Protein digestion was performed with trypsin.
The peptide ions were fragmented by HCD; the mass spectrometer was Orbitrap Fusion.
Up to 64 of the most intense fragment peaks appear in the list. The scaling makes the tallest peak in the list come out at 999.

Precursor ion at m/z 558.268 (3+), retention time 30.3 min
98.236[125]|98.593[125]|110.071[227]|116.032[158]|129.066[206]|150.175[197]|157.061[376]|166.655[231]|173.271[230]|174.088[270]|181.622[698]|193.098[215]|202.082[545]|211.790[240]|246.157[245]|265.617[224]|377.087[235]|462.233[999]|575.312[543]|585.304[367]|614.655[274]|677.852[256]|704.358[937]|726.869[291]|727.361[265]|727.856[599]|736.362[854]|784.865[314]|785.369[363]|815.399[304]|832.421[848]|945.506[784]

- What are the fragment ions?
  imm H: 110.071
a2: 174.088
b2: 202.082
y2: 246.157
y4: 462.233
y5: 575.312
y10(2+): 585.304
y6: 704.358
y13-18(2+): 727.361
y13-17(2+): 727.856
y13(2+): 736.362
y7-17: 815.399
y7: 832.421
y8: 945.506

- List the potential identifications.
  NSSNTSHLQEISEAR, probability 99%

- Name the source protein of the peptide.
  4-hydroxy-3-methylbut-2-enyl diphosphate reductase, chloroplastic (ISPH, Q94B35), residues 378 to 392; the same sequence is also encoded elsewhere (other genes: 2).

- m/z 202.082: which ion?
  m/z: 202.082 | Ion: b2 | Description: the first 2 residues (NS), charge 1+